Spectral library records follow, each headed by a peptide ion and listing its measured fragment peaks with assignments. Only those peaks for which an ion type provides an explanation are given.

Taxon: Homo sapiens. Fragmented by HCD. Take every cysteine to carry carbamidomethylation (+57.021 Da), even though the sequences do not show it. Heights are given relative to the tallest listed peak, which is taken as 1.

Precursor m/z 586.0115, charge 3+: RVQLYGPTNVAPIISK
(127.087, 0.03) (internal-GP-CO)
(129.103, 0.05) (y(1)-H2O)
(130.086, 0.03) (y(1)-NH3)
(136.076, 0.25) (Imm-Y)
(147.113, 0.04) (y(1))
(155.082, 0.03) (internal-GP)
(169.098, 0.03) (internal-AP)
(171.113, 0.05) (internal-VA)
(173.129, 0.07) (internal-IS-CO)
(181.097, 0.04) (internal-PT-H2O)
(183.150, 0.05) (internal-PI-CO)
(199.108, 0.04) (internal-PT)
(201.124, 0.06) (internal-IS)
(211.144, 0.07) (internal-PI)
(214.119, 0.03) (internal-NV)
(216.135, 0.04) (y(2)-H2O)
(228.134, 0.03) (internal-VQ)
(234.145, 0.14) (y(2))
(238.119, 0.08) (internal-GPT-H2O)
(256.130, 0.04) (internal-GPT)
(279.187, 0.05) (y(5)^2)
(282.181, 0.10) (internal-API)
(295.140, 0.05) (internal-PTN-H2O)
(313.152, 0.05) (internal-PTN)
(324.228, 0.05) (internal-PII)
(347.230, 0.13) (y(3))
(370.174, 0.07) (internal-GPTN)
(384.236, 0.17) (b(3))
(395.266, 0.04) (internal-APII)
(458.257, 0.03) (b(8)^2)
(469.325, 0.09) (a(4))
(497.321, 0.41) (b(4))
(506.274, 0.07) (b(9)-H2O^2)
(511.306, 0.03) (y(10)-H2O^2)
(511.804, 0.04) (y(10)-NH3^2)
(515.273, 0.03) (b(9)^2)
(520.309, 0.07) (y(10)^2)
(555.807, 0.06) (b(10)-H2O^2)
(556.306, 0.07) (b(10)-H2O^2 iso1)
(557.367, 0.62) (y(5))
(564.813, 0.19) (b(10)^2)
(580.007, 0.05) (p-H2O^3)
(610.396, 0.03) (y(6)-H2O)
(628.404, 1.00) (y(6))
(632.390, 0.08) (a(5))
(660.384, 0.63) (b(5))
(689.416, 0.04) (a(6))
(717.406, 0.71) (b(6))
(727.474, 0.23) (y(7))
(824.485, 0.03) (y(8)-NH3)
(841.517, 0.20) (y(8))
(897.498, 0.05) (b(8)-H2O)
(915.506, 0.08) (b(8))
(942.561, 0.05) (y(9))
(1029.549, 0.19) (b(9))
How sure: very strong, 99%

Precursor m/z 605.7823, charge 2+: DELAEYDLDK
(129.103, 0.13) (y(1)-H2O)
(136.077, 0.20) (Imm-Y)
(147.114, 0.06) (y(1))
(157.135, 0.04) (internal-LA-CO)
(173.093, 0.03) (internal-AE-CO)
(185.130, 0.07) (internal-LA)
(201.088, 0.05) (internal-AE)
(217.083, 0.59) (a(2))
(245.078, 1.00) (b(2))
(262.141, 0.15) (y(2))
(358.163, 0.16) (b(3))
(375.227, 0.05) (y(3))
(490.254, 0.15) (y(4))
(653.313, 0.27) (y(5))
(764.351, 0.05) (y(6)-H2O)
(782.361, 0.35) (y(6))
(853.399, 0.79) (y(7))
(966.486, 0.36) (y(8))
How sure: very strong, 99%

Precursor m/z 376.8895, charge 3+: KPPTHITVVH
(110.071, 1.00) (Imm-H)
(138.066, 0.02) (y(1)-H2O)
(156.077, 0.95) (y(1))
(173.128, 0.04) (internal-TV-CO)
(183.112, 0.01) (internal-TV-H2O)
(201.123, 0.02) (internal-TV)
(208.146, 0.02) (b(2)-H2O)
(223.155, 0.06) (internal-HI-CO)
(226.155, 0.02) (b(2))
(237.134, 0.06) (y(2)-H2O)
(239.113, 0.06) (internal-TH)
(251.150, 0.15) (internal-HI)
(255.145, 0.19) (y(2))
(318.156, 0.02) (internal-PTH-H2O)
(334.189, 0.05) (y(9)^3)
(336.166, 0.03) (internal-PTH)
(353.205, 0.11) (y(6)^2)
(371.212, 0.02) (p-NH3^3)
(379.716, 0.02) (b(7)-NH3^2)
(403.729, 0.05) (y(7)^2)
(449.252, 0.02) (internal-PTHI)
(451.265, 0.03) (internal-HITV)
(452.258, 0.16) (y(8)^2)
(455.261, 0.13) (y(4))
(500.781, 0.22) (y(9)^2)
(544.286, 0.02) (b(5)-NH3)
(546.300, 0.05) (internal-PPTHI)
(561.311, 0.08) (b(5))
(568.347, 0.07) (y(5))
(647.349, 0.05) (internal-PPTHIT)
(649.364, 0.02) (internal-PTHITV)
(705.406, 0.04) (y(6))
(806.451, 0.01) (y(7))
(903.496, 0.02) (y(8))
How sure: very strong, 99%

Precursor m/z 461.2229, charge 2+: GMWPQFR
(120.081, 0.04) (Imm-F)
(158.092, 0.02) (y(1)-NH3)
(159.091, 0.94) (Imm-W)
(161.074, 0.08) (a(2))
(175.118, 0.11) (y(1))
(189.069, 0.03) (b(2))
(198.122, 0.01) (internal-PQ-CO)
(226.118, 0.10) (internal-PQ)
(265.638, 0.01) (y(4)-NH3^2)
(274.152, 0.06) (y(4)^2)
(305.160, 0.03) (y(2)-NH3)
(322.186, 0.09) (y(2))
(357.136, 0.01) (b(3)-H2O)
(358.678, 0.04) (y(5)-NH3^2)
(373.185, 0.03) (internal-PQF)
(375.148, 0.01) (b(3))
(433.218, 0.03) (y(3)-NH3)
(450.244, 0.07) (y(3))
(530.272, 0.07) (y(4)-NH3)
(547.297, 1.00) (y(4))
(716.353, 0.02) (y(5)-NH3)
(733.376, 0.14) (y(5))
How sure: very strong, 99%